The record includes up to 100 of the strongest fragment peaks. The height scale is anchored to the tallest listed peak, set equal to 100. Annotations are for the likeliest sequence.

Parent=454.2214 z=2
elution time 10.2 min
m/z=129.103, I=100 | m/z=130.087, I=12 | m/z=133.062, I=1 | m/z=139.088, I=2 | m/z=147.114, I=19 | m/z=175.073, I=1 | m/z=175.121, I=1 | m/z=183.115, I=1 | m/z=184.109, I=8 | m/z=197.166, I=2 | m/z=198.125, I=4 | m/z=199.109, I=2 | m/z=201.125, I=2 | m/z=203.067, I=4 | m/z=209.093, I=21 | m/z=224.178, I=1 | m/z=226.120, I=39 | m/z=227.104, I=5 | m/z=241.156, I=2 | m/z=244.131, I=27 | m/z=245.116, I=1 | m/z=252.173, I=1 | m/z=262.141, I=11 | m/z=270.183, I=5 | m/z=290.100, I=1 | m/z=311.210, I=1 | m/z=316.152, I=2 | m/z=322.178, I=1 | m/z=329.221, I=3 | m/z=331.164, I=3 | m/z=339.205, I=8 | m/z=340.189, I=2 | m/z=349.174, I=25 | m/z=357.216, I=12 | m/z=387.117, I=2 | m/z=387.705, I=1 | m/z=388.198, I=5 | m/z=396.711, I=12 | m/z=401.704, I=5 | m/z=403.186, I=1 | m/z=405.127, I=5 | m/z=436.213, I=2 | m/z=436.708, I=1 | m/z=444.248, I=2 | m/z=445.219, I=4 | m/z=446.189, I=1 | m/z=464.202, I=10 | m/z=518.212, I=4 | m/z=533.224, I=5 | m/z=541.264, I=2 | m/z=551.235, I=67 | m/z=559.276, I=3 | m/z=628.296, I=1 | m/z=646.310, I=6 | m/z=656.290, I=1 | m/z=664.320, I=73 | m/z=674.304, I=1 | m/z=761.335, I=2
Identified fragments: y1 (147.11) | y2 (262.14) | y3 (349.17) | y4 (464.20) | y5 (551.24) | y6 (664.32) | y7(2+) (396.71) | b2 (244.13) | b3 (357.22) | b4 (444.25) | b5 (559.28) | b6 (646.31) | b7 (761.34) | y1-H2O (129.10) | y1-NH3 (130.09) | y2-NH3 (245.12) | y3-H2O (331.16) | y4-H2O (446.19) | y5-H2O (533.22) | y7-H2O(2+) (387.71) | y7-NH3(2+) (388.20) | b2-H2O (226.12) | b2-NH3 (227.10) | b3-H2O (339.21) | b3-NH3 (340.19) | b5-H2O (541.26) | b6-H2O (628.30) | a3 (329.22) | precursor-H2O(2+) (445.22) | internal-SD-CO (175.07) | internal-IS-H2O (183.12) | internal-IS (201.13) | internal-SD (203.07) | internal-SDS (290.10) | internal-ISD (316.15) | internal-ISDS (403.19) | internal-SDSD (405.13)
Call: DKISDSDK
P(correct): 99%
Formula: C36H62N10O17
Theoretical neutral mass: 906.4294 Da
Intensity explained: 87%
Cleavages seen: 7 of 7
Measured neutral mass: 906.428 Da

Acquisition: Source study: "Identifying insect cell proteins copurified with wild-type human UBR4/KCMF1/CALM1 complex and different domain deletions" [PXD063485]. organism=Trichoplusia ni. Conditions of this sample: strain: High Five cells; material: purified recombinant human UBR4/KCMF1/CALM1 complex with copurified insect proteins; extract: HisTrap affinity and size-exclusion purification. Protease for the digest: trypsin. Acquisition: HCD on Orbitrap Exploris 480.